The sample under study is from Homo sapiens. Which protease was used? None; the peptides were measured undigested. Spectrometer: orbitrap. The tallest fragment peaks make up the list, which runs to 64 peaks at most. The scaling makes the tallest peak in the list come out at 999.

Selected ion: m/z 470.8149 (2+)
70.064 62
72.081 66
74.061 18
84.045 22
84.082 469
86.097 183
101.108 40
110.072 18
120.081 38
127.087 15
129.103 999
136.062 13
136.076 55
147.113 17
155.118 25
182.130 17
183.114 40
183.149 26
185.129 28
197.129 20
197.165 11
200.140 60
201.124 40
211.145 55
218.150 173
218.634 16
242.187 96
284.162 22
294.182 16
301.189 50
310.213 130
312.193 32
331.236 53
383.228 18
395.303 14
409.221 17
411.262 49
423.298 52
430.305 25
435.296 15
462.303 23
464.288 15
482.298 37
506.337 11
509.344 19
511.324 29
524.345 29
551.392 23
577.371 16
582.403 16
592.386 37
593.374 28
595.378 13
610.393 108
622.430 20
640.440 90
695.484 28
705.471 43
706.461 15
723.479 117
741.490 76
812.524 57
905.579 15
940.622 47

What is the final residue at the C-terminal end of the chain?
Residue: alanine (A).

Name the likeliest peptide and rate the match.
KATPLVLKA [firm]

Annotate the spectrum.
- 70.06: immonium P
- 72.08: immonium V
- 74.06: immonium T
- 84.08: immonium K-NH3
- 86.10: immonium L/I
- 101.11: a1+
- 182.13: b2-H2O+
- 183.11: b2-NH3+
- 200.14: b2+
- 201.12: y2-NH3+
- 218.15: y2+
- 284.16: b3-NH3+
- 294.18: internal-TPL-H2O
- 301.19: b3+
- 310.21: internal-PLV
- 312.19: internal-TPL
- 331.24: y3+
- 383.23: internal-ATPL
- 411.26: internal-TPLV
- 423.30: internal-PLVL
- 430.31: y4+
- 462.30: precursor-NH3++
- 511.32: b5+
- 551.39: internal-PLVLK
- 582.40: a6+
- 592.39: b6-H2O+
- 593.37: b6-NH3+
- 610.39: b6+
- 640.44: y6+
- 695.48: a7+
- 705.47: b7-H2O+
- 706.46: b7-NH3+
- 723.48: b7+
- 741.49: y7+
- 812.52: y8+
- 940.62: precursor+

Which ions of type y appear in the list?
y2, y3, y4, y6, y7 and y8.

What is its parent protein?
Ectonucleoside triphosphate diphosphohydrolase 6 (ENTPD6, O75354), residues 173 to 181.